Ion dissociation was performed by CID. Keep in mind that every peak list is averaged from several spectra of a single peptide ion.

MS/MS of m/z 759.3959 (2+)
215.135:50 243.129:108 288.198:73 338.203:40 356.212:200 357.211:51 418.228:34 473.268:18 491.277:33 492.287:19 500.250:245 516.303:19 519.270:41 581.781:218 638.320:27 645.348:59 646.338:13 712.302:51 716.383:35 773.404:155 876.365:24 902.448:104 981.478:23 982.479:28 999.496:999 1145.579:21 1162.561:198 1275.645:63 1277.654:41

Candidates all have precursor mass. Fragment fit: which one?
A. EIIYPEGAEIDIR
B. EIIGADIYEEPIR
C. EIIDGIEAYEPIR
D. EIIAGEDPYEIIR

Answer: A

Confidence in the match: 0.99
Fragment annotation: 288.198 -> y_2; 516.303 -> y_4; 645.348 -> y_5; 716.383 -> y_6; 773.404 -> y_7; 902.448 -> y_8; 999.496 -> y_9; 500.250 -> y_9++; 1162.561 -> y_10; 581.781 -> y_10++; 1275.645 -> y_11; 638.320 -> y_11++; 243.129 -> b_2; 356.212 -> b_3; 519.270 -> b_4; 981.478 -> y_9-H2O; 982.479 -> y_9-NH3; 338.203 -> b_3-H2O; 215.135 -> a_2; 491.277 -> a_4; 357.211 -> b_3 iso1; 492.287 -> a_4 iso1